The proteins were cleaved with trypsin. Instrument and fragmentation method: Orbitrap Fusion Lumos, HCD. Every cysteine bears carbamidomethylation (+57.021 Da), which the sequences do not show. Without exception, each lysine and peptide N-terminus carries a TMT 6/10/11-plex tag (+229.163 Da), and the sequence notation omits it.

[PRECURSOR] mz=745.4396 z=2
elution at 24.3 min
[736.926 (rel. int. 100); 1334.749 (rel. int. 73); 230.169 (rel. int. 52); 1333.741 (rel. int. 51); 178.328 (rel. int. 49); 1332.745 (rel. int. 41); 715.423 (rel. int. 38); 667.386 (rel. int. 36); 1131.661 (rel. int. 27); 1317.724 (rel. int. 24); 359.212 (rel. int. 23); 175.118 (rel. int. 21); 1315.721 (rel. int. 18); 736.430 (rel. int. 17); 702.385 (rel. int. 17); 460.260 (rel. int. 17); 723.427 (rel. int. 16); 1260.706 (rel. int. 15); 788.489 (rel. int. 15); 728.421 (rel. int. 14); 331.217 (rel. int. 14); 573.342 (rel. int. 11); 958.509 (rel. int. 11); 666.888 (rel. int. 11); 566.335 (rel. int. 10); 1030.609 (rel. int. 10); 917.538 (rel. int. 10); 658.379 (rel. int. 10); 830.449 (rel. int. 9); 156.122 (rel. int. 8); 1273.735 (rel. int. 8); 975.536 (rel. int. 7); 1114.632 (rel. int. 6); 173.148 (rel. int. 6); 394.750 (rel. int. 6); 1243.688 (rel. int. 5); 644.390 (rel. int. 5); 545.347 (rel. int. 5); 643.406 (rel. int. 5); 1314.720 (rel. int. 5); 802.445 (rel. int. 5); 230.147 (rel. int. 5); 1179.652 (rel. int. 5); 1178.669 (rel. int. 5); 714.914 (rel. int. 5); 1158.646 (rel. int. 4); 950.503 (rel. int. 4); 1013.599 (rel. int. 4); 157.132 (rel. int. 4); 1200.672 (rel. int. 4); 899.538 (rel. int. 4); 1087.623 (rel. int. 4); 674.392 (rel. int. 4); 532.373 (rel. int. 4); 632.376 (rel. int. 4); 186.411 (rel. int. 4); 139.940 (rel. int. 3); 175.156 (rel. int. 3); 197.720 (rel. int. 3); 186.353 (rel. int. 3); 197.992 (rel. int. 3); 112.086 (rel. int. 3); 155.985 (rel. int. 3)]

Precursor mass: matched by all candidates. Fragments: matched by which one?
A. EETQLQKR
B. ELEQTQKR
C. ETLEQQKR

Option C, ETLEQQKR. Series b and y, matched ions: 8 for A, 8 for B and 15 for C.

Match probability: 0.99
Marked peaks: 112.086 is imm R-NH3, 175.118 is y1, 230.169 is tag ion, 331.217 is a1, 359.212 is b1, 394.750 is y4++, 460.260 is b2, 532.373 is y2, 545.347 is a3, 566.335 is y7++, 573.342 is b3, 643.406 is y3-NH3, 658.379 is b7++, 674.392 is a4, 702.385 is b4, 736.430 is prec-H2O++, 736.926 is prec-NH3++, 788.489 is y4, 802.445 is a5, 830.449 is b5, 899.538 is y5-H2O, 917.538 is y5, 958.509 is b6, 1013.599 is y6-NH3, 1030.609 is y6, 1114.632 is y7-NH3, 1131.661 is y7